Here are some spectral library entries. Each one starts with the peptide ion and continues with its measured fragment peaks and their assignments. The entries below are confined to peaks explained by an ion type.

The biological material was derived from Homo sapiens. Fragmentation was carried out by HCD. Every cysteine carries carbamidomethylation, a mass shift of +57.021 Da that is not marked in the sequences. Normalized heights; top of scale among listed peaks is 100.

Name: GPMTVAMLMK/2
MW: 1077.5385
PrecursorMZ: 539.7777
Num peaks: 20
127.087 100 a2
129.102 27 y1-H2O
130.086 14 y1-NH3
147.113 39 y1
155.082 98 b2
203.084 13 int. AM
260.143 12 y2-H2O
272.161 13 int. TVA
278.153 45 y2
302.153 14 int. VAM
316.170 28 int. AML
369.160 9 b4-H2O
391.238 36 y3
403.202 13 int. MTVA
415.240 11 int. VAML
522.275 30 y4
593.318 71 y5
692.393 46 y6
793.432 94 y7
924.469 46 y8
Certainty: secure, 99%

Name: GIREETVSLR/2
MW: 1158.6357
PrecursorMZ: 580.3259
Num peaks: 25
112.087 8 imm R-NH3
143.118 67 a2
158.093 16 y1-NH3
171.113 8 b2
173.129 30 int. TV-CO
175.119 100 y1
201.123 12 int. TV
271.177 11 y2-NH3
288.203 10 y2
310.188 14 b3-NH3
327.211 12 b3
358.210 10 y3-NH3
375.234 30 y3
474.303 10 y4
486.761 9 y8-NH3++
571.320 37 parent-H2O++
575.351 66 y5
585.298 13 b5
704.397 35 y6
757.415 16 a7
785.412 29 b7
833.437 56 y7
854.432 30 b8-H2O
872.446 39 b8
972.505 41 y8-NH3
Certainty: secure, 99%

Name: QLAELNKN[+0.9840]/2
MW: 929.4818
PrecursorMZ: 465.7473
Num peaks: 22
134.045 22 y1
173.092 19 int. AE-CO
201.087 84 int. AE
214.155 56 a2
224.140 37 b2-H2O
225.124 24 b2-NH3
242.150 18 b2
243.146 20 int. NK
262.140 45 y2
296.160 35 b3-NH3
359.157 8 y3-NH3
424.217 31 b4-H2O
425.202 32 b4-NH3
456.743 36 parent-H2O++
472.239 29 y4-NH3
489.267 100 y4
537.306 28 b5-H2O
600.302 22 y5-H2O
618.309 41 y5
651.346 36 b6-H2O
672.322 9 y6-NH3
689.348 74 y6
Certainty: secure, 98%